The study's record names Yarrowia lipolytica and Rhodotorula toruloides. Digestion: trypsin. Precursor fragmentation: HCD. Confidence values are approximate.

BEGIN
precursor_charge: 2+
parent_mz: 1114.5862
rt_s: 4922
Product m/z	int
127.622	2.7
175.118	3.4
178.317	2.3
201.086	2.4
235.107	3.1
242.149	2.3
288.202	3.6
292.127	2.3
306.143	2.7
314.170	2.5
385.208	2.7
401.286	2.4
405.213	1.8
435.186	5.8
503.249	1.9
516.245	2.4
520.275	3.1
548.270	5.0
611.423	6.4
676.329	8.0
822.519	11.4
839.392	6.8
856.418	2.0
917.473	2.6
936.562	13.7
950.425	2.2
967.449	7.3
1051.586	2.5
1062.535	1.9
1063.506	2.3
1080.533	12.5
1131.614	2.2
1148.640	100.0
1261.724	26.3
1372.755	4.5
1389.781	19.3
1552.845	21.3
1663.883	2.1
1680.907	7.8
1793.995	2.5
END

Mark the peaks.
175.118: y1, 288.202: y2, 401.286: y3, 611.423: y5, 822.519: y7, 936.562: y8, 1051.586: y9, 1148.640: y10, 1261.724: y11, 1389.781: y12, 1552.845: y13, 1680.907: y14, 1793.995: y15, 235.107: b2, 306.143: b3, 435.186: b4, 548.270: b5, 676.329: b6, 839.392: b7, 967.449: b8, 1080.533: b9, 1131.614: y10-NH3, 1372.755: y12-NH3, 1663.883: y14-NH3, 950.425: b8-NH3, 1063.506: b9-NH3, 520.275: a5, 201.086: internal AE, 242.149: internal LQ, 292.127: internal QY, 314.170: internal AEL, 385.208: internal AAEL, 405.213: internal LQY

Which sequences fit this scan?
YAAELQYQLPDNPNPLLLR (confidence 99%)

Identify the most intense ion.
Peak m/z 1148.640 -> y10: the last 10 residues (PDNPNPLLLR), charge 1+.

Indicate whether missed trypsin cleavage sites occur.
It has none.

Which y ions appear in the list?
y1, y2, y3, y5, y7, y8, y9, y10, y11, y12, y13, y14 and y15.